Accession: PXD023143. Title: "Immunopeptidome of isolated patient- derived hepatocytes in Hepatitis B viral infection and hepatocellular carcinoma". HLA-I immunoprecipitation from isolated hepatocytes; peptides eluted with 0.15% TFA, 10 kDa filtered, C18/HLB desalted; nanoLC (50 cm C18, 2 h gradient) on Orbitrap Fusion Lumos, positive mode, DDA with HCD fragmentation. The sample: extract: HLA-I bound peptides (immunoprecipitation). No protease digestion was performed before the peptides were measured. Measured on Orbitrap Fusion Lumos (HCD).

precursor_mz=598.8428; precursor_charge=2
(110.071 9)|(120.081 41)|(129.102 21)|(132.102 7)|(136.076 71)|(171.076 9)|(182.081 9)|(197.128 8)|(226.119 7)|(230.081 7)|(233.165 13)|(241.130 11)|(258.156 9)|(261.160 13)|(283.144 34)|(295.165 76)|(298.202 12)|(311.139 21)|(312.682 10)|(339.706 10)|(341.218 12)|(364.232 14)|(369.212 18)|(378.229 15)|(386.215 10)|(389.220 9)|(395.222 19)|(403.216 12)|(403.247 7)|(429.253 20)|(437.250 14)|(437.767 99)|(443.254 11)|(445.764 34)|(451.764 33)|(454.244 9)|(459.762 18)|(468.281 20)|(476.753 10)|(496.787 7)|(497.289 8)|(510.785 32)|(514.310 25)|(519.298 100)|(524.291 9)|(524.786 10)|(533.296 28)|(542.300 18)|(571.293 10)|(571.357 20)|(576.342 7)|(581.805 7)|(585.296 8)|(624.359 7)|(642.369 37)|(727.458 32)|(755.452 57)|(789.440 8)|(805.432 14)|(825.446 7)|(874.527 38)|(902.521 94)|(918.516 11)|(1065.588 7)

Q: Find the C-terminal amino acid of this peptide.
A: Residue: leucine or isoleucine (L/I).

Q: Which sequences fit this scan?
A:
1. TRQKQLFYL (very high, 99%)

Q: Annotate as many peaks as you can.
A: [(902.521, "b7"), (295.165, "y2"), (136.076, "imm. Y"), (755.452, "b6"), (120.081, "imm. F"), (874.527, "a7"), (642.369, "b5"), (283.144, "FY-CO internal"), (451.764, "b7++"), (727.458, "a6"), (533.296, "b8++"), (514.310, "b4"), (311.139, "FY internal"), (378.229, "b6++"), (233.165, "LF-CO internal"), (261.160, "LF internal"), (443.254, "b7-NH3++"), (241.130, "b2-NH3"), (386.215, "b3"), (312.682, "b5-H2O++"), (524.786, "b8-NH3++"), (524.291, "b8-H2O++"), (389.220, "QLF internal"), (258.156, "b2"), (624.359, "b5-H2O"), (132.102, "y1"), (1065.588, "b8")]

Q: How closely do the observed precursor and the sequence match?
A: The computed m/z is 598.8429; the error is therefore -0.2 ppm.

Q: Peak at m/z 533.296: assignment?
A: mz=533.296; ion=b8++; description=the first 8 residues (TRQKQLFY), charge 2+

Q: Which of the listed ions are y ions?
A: y1 and y2.